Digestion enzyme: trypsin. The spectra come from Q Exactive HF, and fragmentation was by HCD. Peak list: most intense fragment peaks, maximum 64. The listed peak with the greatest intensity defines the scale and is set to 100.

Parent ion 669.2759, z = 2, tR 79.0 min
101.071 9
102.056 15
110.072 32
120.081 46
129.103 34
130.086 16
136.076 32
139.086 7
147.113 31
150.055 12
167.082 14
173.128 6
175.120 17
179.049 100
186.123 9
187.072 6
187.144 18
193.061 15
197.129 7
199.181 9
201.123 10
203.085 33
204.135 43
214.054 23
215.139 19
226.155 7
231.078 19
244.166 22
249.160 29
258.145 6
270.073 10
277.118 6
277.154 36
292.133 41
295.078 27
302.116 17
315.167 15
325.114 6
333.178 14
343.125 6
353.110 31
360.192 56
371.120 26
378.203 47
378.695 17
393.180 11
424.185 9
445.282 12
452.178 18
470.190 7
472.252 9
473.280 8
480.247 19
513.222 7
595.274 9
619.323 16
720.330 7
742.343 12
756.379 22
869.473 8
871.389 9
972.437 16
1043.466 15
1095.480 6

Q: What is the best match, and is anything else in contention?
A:
* M(+15.99)M(+15.99)ATEFDFEGK: 0.99

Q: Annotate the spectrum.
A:
102.06,imm E
120.08,imm F
129.10,y1-H2O
130.09,y1-NH3
147.11,y1
186.12,y2-H2O
204.14,y2
231.08,b2-CH4SO
295.08,b2
302.12,b3-CH4SO
315.17,y3-H2O
333.18,y3
480.25,y4
595.27,y5
742.34,y6
871.39,y7
972.44,y8
1043.47,y9